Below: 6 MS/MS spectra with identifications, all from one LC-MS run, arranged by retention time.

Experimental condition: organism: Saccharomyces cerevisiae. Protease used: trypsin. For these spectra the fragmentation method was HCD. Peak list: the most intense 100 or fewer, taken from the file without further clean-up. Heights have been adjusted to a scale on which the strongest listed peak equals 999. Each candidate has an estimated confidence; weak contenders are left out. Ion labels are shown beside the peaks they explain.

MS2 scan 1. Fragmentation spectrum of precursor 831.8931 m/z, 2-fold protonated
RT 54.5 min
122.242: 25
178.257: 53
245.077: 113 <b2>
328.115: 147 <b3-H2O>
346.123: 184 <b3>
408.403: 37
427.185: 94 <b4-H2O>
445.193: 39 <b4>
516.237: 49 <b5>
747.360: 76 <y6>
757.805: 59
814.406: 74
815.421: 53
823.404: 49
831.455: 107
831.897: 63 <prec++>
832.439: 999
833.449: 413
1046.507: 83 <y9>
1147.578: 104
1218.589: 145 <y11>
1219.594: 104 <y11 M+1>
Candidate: DETVATADIKNEDKN
P(correct): 90%
Explained intensity: 36%
Cleavages seen: 6 of 14

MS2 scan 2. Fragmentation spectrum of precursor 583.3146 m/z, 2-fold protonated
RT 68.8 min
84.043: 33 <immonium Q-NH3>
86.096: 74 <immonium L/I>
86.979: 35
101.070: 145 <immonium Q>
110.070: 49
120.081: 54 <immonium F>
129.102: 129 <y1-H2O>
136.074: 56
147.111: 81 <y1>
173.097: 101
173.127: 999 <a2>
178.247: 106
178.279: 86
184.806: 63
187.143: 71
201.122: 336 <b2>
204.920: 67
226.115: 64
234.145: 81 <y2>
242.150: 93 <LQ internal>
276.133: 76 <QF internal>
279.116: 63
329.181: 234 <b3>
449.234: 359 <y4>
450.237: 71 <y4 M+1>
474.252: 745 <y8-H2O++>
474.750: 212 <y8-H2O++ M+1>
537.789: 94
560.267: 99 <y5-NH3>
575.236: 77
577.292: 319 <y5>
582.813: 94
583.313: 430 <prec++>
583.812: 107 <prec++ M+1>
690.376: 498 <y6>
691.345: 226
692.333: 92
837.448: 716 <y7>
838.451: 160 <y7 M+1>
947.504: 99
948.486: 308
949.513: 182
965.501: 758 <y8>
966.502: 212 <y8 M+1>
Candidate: TVQFLQSQSK
P(correct): 99%
Explained intensity: 78%
Cleavages seen: 7 of 9

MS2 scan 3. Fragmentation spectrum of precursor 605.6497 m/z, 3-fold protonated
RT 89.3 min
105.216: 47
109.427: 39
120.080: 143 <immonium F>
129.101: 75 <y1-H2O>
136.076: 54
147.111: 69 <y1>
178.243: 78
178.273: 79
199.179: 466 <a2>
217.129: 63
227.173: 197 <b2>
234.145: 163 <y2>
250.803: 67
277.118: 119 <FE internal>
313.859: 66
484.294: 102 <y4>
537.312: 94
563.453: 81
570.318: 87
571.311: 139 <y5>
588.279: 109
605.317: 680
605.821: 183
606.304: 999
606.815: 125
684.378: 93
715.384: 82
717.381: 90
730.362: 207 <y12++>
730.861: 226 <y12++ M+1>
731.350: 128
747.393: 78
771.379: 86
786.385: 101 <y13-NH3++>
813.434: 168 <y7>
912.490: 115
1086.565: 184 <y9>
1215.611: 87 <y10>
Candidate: IIEPFEC[+71.0371]VEISHISK
P(correct): 90%

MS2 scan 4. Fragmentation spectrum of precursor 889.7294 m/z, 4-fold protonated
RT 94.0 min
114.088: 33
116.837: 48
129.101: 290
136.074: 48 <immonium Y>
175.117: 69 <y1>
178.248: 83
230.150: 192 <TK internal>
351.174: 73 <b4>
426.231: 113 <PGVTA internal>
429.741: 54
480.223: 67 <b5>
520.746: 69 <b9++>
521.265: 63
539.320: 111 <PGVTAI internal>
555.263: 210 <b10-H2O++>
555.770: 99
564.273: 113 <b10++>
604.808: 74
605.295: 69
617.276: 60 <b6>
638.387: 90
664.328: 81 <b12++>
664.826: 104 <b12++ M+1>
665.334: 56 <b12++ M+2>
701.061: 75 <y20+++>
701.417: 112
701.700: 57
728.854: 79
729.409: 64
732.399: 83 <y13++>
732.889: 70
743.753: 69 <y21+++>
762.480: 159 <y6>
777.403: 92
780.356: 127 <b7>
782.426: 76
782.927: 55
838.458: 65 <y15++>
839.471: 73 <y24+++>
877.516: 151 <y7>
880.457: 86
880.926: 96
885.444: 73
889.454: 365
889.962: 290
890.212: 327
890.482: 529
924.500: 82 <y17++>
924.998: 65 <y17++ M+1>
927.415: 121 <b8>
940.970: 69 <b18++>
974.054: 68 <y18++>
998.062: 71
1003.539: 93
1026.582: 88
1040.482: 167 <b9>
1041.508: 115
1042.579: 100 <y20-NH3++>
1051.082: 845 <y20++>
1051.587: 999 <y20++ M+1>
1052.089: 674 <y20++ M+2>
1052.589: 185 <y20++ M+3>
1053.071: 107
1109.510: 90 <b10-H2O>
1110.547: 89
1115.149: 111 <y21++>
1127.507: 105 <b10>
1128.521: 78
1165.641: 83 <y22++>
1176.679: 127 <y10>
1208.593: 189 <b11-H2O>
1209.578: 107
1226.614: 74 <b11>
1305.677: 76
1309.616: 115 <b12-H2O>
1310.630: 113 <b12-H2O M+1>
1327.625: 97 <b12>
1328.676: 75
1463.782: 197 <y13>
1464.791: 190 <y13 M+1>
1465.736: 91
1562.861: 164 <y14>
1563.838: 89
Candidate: AAAHEHYFLSVTKPGVTAIVGTEGNKDTFLILR
P(correct): 99%
Explained intensity: 62%
Cleavages seen: 19 of 32

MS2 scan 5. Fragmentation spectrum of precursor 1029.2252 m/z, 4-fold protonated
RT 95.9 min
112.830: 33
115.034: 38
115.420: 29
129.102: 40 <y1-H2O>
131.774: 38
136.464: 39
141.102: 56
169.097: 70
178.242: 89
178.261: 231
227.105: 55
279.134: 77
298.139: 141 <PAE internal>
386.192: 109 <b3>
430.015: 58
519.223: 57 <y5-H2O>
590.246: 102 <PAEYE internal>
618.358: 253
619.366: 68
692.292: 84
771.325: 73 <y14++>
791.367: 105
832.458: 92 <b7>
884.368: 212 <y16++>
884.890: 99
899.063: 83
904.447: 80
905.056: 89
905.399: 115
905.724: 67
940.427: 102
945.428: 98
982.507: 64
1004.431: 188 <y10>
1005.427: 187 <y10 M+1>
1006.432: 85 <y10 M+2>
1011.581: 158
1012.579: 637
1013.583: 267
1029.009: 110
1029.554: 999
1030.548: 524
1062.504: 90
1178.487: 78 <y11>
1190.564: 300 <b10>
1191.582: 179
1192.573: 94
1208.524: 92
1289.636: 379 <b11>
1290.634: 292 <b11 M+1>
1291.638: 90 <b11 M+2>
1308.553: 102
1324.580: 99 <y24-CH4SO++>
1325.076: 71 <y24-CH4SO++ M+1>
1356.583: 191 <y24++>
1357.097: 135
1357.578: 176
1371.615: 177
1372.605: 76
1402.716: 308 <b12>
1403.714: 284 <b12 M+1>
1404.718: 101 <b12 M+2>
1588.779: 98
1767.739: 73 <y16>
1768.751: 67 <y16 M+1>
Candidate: [+42.0106]-TEILPHVNDEVLPAEYELNQPEPEHC[+71.0371]PGPESDM[+15.9949]AGK
P(correct): 90%

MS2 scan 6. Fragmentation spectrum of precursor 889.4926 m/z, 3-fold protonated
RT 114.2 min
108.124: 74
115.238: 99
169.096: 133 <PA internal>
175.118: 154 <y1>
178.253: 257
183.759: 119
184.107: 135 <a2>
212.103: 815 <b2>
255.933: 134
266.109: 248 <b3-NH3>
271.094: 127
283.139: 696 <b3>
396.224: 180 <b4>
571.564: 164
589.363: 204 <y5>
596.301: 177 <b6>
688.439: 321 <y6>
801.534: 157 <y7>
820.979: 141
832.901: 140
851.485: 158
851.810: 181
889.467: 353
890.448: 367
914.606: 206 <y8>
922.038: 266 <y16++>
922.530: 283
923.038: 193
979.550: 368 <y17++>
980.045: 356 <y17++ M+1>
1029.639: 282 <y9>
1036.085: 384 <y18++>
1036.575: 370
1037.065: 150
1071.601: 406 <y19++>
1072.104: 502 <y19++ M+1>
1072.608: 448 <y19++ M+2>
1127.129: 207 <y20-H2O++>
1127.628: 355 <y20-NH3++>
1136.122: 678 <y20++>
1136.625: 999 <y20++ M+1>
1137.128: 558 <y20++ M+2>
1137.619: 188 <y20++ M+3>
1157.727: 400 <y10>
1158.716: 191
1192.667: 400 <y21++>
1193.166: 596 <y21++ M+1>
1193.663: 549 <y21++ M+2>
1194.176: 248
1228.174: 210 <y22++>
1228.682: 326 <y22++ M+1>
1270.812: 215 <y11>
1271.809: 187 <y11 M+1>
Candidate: NPAIEALDSDQELIKDLLVSLTLR
P(correct): 99%
Explained intensity: 77%
Cleavages seen: 15 of 23